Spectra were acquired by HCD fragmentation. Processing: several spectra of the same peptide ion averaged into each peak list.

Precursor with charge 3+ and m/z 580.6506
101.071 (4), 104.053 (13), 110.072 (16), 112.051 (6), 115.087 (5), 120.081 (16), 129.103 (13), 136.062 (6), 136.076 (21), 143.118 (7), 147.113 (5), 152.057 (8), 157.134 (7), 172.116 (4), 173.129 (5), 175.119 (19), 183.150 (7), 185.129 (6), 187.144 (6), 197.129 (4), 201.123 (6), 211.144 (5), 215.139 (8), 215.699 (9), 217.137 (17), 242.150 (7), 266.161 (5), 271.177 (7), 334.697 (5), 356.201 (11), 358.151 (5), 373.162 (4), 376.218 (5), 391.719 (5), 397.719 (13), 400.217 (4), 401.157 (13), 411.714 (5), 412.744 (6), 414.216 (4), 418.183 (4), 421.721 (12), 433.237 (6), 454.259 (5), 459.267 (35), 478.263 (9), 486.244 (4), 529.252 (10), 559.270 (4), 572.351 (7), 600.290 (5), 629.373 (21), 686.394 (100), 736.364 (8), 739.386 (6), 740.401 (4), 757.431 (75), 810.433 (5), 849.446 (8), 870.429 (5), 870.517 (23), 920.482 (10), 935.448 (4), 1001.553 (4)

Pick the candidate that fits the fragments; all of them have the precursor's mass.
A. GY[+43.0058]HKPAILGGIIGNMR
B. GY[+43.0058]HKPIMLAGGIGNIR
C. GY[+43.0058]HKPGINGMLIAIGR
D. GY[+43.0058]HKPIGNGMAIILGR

Option B, GY[+43.0058]HKPIMLAGGIGNIR.

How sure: very strong, 99%
Labelled peaks:
y_1: 175.119
y_4: 459.267
y_5: 572.351
y_6: 629.373
y_7: 686.394
y_8: 757.431
y_9: 870.517
y_10: 1001.553
b_3: 401.157
b_4: 529.252
b_6: 739.386
b_7: 870.429
y_2-NH3: 271.177
y_8-NH3: 740.401
a_3: 373.162
LA-CO internal: 157.134
PI-CO internal: 183.150
LA internal: 185.129
PI internal: 211.144
LAG internal: 242.150
HK internal: 266.161
imm. M: 104.053
imm. H: 110.072
imm. Y: 136.076